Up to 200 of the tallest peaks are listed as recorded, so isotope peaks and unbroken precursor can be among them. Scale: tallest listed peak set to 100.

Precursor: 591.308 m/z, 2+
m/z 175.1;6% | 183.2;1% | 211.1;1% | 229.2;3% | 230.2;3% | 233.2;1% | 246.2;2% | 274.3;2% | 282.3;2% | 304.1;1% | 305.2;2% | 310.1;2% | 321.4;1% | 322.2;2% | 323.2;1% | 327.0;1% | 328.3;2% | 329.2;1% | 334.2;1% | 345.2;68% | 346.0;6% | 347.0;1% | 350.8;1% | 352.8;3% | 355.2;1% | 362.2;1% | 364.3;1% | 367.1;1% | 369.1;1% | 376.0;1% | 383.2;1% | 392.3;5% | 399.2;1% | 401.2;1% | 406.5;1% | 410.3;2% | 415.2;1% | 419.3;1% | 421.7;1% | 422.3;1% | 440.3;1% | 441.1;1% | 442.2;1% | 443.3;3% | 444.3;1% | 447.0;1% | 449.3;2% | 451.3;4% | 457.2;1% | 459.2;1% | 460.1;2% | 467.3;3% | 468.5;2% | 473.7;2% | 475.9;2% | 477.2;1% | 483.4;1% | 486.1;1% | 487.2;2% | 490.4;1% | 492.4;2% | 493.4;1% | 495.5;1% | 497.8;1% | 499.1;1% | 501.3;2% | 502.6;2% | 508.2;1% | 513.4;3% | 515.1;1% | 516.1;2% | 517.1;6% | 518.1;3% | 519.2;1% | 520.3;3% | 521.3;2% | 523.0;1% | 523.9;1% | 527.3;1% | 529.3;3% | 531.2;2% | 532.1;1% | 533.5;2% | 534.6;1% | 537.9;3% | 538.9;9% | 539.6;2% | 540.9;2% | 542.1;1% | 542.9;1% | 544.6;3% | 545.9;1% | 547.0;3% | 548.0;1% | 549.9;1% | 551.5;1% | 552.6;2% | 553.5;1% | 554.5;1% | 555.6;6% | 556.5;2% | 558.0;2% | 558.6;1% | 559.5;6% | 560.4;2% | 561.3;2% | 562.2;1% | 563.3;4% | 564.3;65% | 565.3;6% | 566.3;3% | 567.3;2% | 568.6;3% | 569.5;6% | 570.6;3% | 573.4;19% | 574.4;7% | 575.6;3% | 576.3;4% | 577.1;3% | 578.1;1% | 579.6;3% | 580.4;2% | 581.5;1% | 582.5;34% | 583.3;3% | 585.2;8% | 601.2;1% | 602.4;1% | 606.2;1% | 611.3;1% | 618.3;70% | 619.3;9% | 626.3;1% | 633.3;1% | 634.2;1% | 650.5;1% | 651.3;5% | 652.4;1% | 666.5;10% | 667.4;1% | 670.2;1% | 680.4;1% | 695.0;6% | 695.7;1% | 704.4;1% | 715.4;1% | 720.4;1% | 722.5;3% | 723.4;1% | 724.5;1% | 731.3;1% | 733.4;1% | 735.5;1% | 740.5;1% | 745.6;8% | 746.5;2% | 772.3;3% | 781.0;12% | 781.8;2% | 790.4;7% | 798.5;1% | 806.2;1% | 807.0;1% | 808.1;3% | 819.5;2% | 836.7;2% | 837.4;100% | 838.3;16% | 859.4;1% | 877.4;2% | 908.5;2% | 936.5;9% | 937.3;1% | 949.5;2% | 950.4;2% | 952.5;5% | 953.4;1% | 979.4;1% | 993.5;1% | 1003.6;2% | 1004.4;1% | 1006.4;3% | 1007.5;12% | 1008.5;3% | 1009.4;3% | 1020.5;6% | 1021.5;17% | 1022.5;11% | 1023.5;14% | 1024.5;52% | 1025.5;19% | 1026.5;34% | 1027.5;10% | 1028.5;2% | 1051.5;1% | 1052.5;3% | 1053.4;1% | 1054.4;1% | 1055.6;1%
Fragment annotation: y1 +R = 175.1, y3 +VA = 345.2, y6 +SAD = 618.3, y8 +GD = 790.4, b1 +(tmtpro)-S = 392.3, b3 +GD = 564.3, b4 +S = 651.3, b5 +A = 722.5, b6 +D = 837.4, b7 +V = 936.5, b8 +A = 1007.5, y2-NH3 = 229.2, y4-NH3 = 443.3, y5-H2O = 513.4, y8-H2O = 772.3, precursor-H2O(2+) = 582.5, y4-NH3 13C = 444.3, b3 13C = 565.3, y6 13C = 619.3, b4 13C = 652.4, b5 13C = 723.4, b6 13C = 838.3, b7 13C = 937.3, b8 13C = 1008.5
Suggested sequence: (tmtpro)-SGDSADVAR [0.99]
PTMs: a TMTpro tag on the N-terminus; Theoretical neutral mass: 1180.6009 Da; Cleavages seen: 7 of 8; Protein: Dynamin-binding protein (DNMBP, Q6XZF7); Position in protein: 1446-1454; Measured neutral mass: 1180.601 Da; Stretches of unproven order: G2-D3

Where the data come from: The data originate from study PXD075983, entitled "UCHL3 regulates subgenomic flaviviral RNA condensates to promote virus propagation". The sample material stems from Homo sapiens. Experimental condition: strain: HEK293; material: streptavidin pulldown of cell lysate; extract: biotinylated proteins (BASU proximity labelling, streptavidin enrichment); mixed conditions: ZIKV sfRNA-BoxB or control RNA motif, Zika virus or mock infection. The proteins underwent trypsin digestion. Instrument and fragmentation method: Q Exactive HF, CID. Expect fragment mass errors of up to 0.5 m/z.